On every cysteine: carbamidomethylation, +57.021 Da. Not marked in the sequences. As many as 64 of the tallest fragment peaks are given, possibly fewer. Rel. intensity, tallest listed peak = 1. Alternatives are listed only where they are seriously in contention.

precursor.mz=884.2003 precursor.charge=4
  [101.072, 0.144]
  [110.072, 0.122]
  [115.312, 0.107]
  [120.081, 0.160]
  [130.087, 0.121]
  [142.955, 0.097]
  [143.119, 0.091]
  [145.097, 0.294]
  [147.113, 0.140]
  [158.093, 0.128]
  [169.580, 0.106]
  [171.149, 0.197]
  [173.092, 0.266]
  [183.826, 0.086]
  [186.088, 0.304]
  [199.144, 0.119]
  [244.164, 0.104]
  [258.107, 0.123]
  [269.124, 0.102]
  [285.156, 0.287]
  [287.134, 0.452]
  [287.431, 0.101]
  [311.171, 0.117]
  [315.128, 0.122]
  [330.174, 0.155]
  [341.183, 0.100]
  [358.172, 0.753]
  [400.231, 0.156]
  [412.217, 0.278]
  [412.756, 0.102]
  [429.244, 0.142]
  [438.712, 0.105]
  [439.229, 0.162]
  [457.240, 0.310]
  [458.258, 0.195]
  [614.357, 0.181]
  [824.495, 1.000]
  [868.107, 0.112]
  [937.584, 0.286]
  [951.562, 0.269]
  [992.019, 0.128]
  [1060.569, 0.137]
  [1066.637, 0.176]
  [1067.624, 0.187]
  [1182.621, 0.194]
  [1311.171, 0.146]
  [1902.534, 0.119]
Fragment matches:
- y1 +K, 147.11
- y4 +PVD, 458.26
- y5 +R, 614.36
- y7 +PI, 824.50
- y7^2, 412.76
- y8 +I, 937.58
- y9 +E, 1066.64
- b2 +TA, 173.09
- b3 +N, 287.13
- b4 +A, 358.17
- b5 +V, 457.24
- y1-NH3, 130.09
- b3-H2O, 269.12
- b5-H2O, 439.23
- a2, 145.10
- a4, 330.17
- a5, 429.24
- internal AN-CO, 158.09
- internal VV-CO, 171.15
- internal AN, 186.09
- internal VV, 199.14
- internal QE, 258.11
- internal NAV, 285.16
- imm(Q), 101.07
- imm(H), 110.07
Best match: TANAVVDENGSIMIHTLEGAMNAQEIPIRPVDK, 0.90
PTMs: none
Formula: C150H249N43O51S2
Calculated mass: 3532.7654 Da
Mass error: +1.9 ppm
Intensity explained: 67%
Cleavages seen: 10 of 32
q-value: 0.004
From protein: Tr-type G domain-containing protein (H312_02492, A0A059EYL3)
Residues: 227-259
Organism: Anncaliia algerae
Precursor neutral mass: 3532.772 Da

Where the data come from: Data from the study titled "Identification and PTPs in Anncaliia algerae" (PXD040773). The sample comes from Anncaliia algerae. The study sought new polar tube proteins of the microsporidian Anncaliia algerae. Polar tubes were purified from germinated spores, and their proteins were extracted in three ways (total extract, SDS extract, and sequential SDS then DTT extract) and identified by LC-MS/MS. The sample: material: purified polar tubes from germinated spores; extract: sequential extract: 2.5% SDS, then 2.5% SDS with 100 mM DTT. Digestion protease: trypsin. Tandem mass spectra were obtained on Q Exactive HF by means of HCD fragmentation.